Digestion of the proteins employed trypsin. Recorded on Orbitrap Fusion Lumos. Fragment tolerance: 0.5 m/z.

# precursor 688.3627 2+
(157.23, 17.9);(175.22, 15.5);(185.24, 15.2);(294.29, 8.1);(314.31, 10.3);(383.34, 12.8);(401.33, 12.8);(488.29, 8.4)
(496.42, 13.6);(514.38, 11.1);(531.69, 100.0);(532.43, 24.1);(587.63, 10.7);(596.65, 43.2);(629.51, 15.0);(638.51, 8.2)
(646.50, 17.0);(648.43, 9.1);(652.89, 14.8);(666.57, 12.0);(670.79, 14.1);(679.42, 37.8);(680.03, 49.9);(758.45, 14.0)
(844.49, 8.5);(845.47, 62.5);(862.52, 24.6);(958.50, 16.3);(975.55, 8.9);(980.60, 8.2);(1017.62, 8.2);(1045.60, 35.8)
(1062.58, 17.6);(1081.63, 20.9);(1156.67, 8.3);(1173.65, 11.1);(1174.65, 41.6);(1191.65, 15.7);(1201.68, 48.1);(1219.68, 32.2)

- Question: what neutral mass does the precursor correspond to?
  Applying (m/z − 1.00728) × 2 yields 1374.711 Da.

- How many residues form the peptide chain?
  12 residues.

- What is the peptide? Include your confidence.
  AIESLSEDTVRR
Confidence: 0.99

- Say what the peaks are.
  157.23 is a2+ or y1-H2O+, 175.22 is y1+, 185.24 is b2+, 314.31 is b3+ or y2-NH3+, 383.34 is b4-H2O+, 401.33 is b4+, 488.29 is y8++, 496.42 is b5-H2O+, 514.38 is b5+, 531.69 is y9++, 596.65 is y10++, 629.51 is y5-NH3+, 646.50 is y5+, 652.89 is y11++, 679.42 is p-H2O++, 758.45 is y6-NH3+, 844.49 is y7-H2O+, 845.47 is b8+, 862.52 is y7+, 958.50 is y8-NH3+, 975.55 is y8+, 1017.62 is a10+, 1045.60 is b10+, 1062.58 is y9+, 1173.65 is y10-H2O+, 1174.65 is y10-NH3+, 1191.65 is y10+, 1201.68 is b11+

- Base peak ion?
  The peak at m/z 531.69 is the ion y9++, which here means the last 9 residues (SLSEDTVRR), charge 2+.

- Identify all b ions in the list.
  b2, b4, b5, b8, b10 and b11.